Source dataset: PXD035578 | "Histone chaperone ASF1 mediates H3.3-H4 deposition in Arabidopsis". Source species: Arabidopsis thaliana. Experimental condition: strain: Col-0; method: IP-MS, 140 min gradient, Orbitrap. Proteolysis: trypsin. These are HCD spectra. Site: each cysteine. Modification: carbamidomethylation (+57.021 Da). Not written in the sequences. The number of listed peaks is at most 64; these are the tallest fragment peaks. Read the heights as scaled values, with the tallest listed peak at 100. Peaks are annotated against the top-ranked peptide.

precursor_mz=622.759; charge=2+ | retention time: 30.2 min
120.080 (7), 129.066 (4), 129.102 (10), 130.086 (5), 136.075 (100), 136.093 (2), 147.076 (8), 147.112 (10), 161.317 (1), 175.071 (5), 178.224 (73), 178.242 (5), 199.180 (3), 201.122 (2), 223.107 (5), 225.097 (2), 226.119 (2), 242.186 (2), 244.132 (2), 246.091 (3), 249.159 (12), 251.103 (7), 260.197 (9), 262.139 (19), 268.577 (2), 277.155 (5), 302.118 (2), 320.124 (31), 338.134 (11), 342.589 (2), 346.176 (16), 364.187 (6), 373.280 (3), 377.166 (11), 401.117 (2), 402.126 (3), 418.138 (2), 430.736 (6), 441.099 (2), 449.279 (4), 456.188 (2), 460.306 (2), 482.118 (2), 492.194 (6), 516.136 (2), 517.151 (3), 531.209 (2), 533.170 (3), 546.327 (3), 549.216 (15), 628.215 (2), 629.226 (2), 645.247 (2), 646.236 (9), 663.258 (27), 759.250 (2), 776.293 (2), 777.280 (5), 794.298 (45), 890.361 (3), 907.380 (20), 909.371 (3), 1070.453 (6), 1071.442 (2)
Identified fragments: y1 +K at 147.112, y2 +D at 262.139, y3 +D at 377.166, y4 +D at 492.194, y5 +G at 549.216, y6 +N at 663.258, y7 +M at 794.298, y8 +L at 907.380, y9 +Y at 1070.453, b2 +SS at 175.071, b3 +Y at 338.134, y1-18 at 129.102, y1-17 at 130.086, y2-18 at 244.132, y5-18 at 531.209, y6-18 at 645.247, y6-17 at 646.236, y7-18 at 776.293, y7-17 at 777.280, y8-17 at 890.361, b3-18 at 320.124, a2 at 147.076, int(SY-28) at 223.107, int(MN) at 246.091, int(YL-28) at 249.159, int(SY) at 251.103, int(YL) at 277.155, int(SYL-18) at 346.176, int(SYL) at 364.187, int(NGDD) at 402.126, int(MNGD) at 418.138, Y immonium at 136.075
Plausible peptides:
#1 SSYLMNGDDDK - confident, 99%
Modifications: none
Chemical formula: C50H77N13O22S
Monoisotopic mass: 1243.5027 Da
Share of listed intensity explained: 72%
Bond coverage: 9 of 10
Order taken from the database: none